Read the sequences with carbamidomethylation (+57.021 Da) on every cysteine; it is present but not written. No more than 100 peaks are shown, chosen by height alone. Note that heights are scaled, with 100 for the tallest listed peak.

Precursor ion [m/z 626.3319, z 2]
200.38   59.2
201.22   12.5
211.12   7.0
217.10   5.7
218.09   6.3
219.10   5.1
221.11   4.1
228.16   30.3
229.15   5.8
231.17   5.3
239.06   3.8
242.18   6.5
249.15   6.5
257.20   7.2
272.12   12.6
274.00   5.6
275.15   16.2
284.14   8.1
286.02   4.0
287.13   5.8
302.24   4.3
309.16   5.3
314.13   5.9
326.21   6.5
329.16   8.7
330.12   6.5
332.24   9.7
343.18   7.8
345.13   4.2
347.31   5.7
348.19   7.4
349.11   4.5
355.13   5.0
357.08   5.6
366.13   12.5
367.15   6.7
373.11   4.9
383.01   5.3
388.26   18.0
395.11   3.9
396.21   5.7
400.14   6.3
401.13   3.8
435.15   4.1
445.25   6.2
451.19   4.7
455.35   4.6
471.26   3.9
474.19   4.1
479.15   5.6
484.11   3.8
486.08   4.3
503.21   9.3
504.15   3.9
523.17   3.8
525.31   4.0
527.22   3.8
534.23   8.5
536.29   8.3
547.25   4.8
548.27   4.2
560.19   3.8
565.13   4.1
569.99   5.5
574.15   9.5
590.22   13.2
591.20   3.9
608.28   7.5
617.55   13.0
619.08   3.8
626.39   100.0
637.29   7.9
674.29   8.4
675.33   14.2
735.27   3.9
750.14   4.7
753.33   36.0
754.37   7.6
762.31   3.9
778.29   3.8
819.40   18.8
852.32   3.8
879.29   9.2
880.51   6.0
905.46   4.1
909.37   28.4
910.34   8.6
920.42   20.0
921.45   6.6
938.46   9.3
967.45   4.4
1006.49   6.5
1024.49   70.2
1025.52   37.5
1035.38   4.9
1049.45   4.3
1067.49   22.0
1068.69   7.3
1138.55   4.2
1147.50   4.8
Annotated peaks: 275.15 = y2+ +KK, 388.26 = y3+ +L, 503.21 = y4+ +D, 590.22 = y5+ +S, 753.33 = y6+ +Y, 909.37 = y8+ +GV, 1024.49 = y9+ +D, 228.16 = b2+ +NI, 343.18 = b3+ +D, 400.14 = b4+ +G, 257.20 = y2-H2O+, 735.27 = y6-H2O+, 1006.49 = y9-H2O+, 211.12 = b2-NH3+, 383.01 = b4-NH3+, 617.55 = precursor-H2O++, 504.15 = y4+ M+1, 591.20 = y5+ M+1, 754.37 = y6+ M+1, 910.34 = y8+ M+1, 1025.52 = y9+ M+1
Assignment: NIDGVYSDLKK
Certainty: firm
Mass error: -1.1 ppm; From protein: Rap phosphatase (rapP, R9RWQ9); Residues: 76-86; Protein's organism: Bacillus subtilis; Measured neutral mass: 1250.649 Da; Residues whose order the peaks leave open: N1-I2

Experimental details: Origin (species): Bacillus subtilis subsp. subtilis NCIB 3610 = ATCC 6051 = DSM 10. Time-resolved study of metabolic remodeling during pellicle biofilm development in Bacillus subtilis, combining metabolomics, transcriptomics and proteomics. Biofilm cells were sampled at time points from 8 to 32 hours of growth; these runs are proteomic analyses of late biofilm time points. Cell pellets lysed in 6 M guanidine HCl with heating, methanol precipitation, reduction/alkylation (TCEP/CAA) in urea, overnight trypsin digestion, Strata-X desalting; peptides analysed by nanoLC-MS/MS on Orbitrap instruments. Sample conditions: strain: NCIB 3610; material: pellicle biofilm cells; time: 32 h. Digestion enzyme: trypsin. Peptide fragmentation: HCD. The fragment scans are low resolution (about ±0.5 m/z).